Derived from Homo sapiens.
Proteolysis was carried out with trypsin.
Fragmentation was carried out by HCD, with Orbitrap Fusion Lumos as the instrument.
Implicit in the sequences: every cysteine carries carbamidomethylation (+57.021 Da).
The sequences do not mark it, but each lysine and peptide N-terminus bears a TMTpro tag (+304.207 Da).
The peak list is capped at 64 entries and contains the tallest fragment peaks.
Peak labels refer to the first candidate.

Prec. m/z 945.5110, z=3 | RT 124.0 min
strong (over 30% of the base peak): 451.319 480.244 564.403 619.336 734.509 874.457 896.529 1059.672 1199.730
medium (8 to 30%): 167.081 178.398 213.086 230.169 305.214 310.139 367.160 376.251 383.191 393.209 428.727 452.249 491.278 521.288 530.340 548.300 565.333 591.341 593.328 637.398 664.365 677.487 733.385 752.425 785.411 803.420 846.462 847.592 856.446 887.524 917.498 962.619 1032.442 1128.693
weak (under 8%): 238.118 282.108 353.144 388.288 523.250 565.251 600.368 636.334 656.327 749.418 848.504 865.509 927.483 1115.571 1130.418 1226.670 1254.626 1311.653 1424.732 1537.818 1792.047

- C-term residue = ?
  That is lysine (K).

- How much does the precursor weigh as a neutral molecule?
  From (m/z − 1.00728) × 3 we get 2833.511 Da.

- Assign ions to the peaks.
  451.319 y1
564.403 y2
677.487 y3
734.509 y4
847.592 y5
962.619 y6
1059.672 y7
530.340 y7++
1226.670 y8
376.251 b1
491.278 b2
548.300 b3
619.336 b4
803.420 b6
874.457 b7
1254.626 b11
1311.653 b12
1424.732 b13
1537.818 b14
1128.693 y8-H3PO4
1199.730 y9-H3PO4
600.368 y9-H3PO4++
1792.047 y15-H3PO4
896.529 y15-H3PO4++
785.411 b6-H2O
856.446 b7-H2O
927.483 b8-H2O
591.341 a4
846.462 a7
213.086 int PD
310.139 int PPD
367.160 int PPDG
383.191 int PDGL
480.244 int PPDGL
593.328 int PPDGLL
305.214 cleaved tag

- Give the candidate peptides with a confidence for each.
  #1 ADGAPSAAPPDGLLAS(ph)PDLGLLK	99%

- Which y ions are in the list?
  y1, y2, y3, y4, y5, y6, y7 and y8.

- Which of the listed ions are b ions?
  b1, b2, b3, b4, b6, b7, b11, b12, b13 and b14.